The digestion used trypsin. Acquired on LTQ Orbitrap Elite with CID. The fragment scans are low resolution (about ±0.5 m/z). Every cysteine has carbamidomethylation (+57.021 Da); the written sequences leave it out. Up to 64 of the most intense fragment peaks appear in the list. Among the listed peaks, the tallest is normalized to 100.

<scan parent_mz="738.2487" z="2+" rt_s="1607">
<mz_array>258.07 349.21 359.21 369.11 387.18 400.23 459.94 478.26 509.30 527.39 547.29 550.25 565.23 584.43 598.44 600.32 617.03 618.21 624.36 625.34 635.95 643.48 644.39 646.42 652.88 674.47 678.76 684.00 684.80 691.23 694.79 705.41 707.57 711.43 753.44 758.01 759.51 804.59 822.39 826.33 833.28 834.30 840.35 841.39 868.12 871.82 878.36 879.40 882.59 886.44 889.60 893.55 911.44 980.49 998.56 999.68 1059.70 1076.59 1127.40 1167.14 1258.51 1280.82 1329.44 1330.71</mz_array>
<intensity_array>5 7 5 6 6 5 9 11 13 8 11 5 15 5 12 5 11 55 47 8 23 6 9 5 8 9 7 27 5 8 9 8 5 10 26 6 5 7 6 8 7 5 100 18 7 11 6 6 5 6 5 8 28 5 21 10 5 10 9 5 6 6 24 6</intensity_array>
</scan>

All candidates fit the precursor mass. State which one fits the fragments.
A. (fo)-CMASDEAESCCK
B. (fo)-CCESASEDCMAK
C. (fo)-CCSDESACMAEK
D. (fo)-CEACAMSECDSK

Option B: (fo)-CCESASEDCMAK. Count the b and y ions that match: 4 for A, 14 for B, 6 for C and 5 for D.

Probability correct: 90%
Annotated peaks: 840.35 [y7], 618.21 [b5-H2O], 624.36 [y5], 911.44 [y8], 753.44 [y6], 1329.44 [b11], 998.56 [y9], 841.39 [y7 M+1], 565.23 [b4], 509.30 [y4], 478.26 [b3], 547.29 [b4-H2O], 999.68 [y9 M+1], 644.39 [y11 2+], 1127.40 [b9], 625.34 [y5 M+1], 705.41 [b6-H2O], 1258.51 [b10], 822.39 [y7-H2O], 980.49 [y9-H2O]